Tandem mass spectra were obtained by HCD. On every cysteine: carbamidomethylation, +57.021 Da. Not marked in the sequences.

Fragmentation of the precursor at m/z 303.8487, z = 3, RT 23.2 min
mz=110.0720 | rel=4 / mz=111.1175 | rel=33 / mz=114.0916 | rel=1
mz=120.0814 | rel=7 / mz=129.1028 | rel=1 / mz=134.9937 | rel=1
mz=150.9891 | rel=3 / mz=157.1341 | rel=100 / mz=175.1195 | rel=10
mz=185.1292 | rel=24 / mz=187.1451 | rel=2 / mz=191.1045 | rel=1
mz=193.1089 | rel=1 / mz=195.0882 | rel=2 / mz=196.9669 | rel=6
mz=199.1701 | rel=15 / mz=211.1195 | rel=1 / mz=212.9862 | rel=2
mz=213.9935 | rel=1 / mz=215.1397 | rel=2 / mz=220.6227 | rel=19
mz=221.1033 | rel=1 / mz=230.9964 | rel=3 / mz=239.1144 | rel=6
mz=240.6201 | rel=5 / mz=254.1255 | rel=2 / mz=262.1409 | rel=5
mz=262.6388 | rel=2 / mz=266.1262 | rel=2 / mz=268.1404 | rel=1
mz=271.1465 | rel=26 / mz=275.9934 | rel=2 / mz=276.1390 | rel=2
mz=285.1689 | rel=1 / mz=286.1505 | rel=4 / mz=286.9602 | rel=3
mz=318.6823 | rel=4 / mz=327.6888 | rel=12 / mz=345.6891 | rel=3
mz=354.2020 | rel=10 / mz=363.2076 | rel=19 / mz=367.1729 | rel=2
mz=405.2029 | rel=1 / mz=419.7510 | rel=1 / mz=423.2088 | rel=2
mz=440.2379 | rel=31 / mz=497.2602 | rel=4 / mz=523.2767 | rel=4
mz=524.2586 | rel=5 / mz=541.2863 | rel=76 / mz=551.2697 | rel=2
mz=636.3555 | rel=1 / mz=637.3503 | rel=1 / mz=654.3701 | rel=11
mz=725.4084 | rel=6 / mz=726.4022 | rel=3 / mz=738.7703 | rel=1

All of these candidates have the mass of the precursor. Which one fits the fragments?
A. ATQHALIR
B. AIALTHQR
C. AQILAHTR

Option B. Matched ions (b and y): 2 for A, 11 for B and 2 for C.

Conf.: 99%
Ions assigned:
imm H	110.0720
a2	157.1341
y1	175.1195
b2	185.1292
int. LT-CO	187.1451
int. TH-CO	211.1195
int. LT	215.1397
y3^2	220.6227
int. TH-H2O	221.1033
int. TH	239.1144
y4-H2O^2	262.1409
int. HQ	266.1262
y4^2	271.1465
y2-H2O	285.1689
y2-NH3	286.1505
y5-H2O^2	318.6823
y5^2	327.6888
y6-H2O^2	354.2020
y6^2	363.2076
int. THQ	367.1729
y7^2	419.7510
y3-NH3	423.2088
y3	440.2379
y4-H2O	523.2767
y4-NH3	524.2586
y4	541.2863
y5-H2O	636.3555
y5-NH3	637.3503
y5	654.3701
y6	725.4084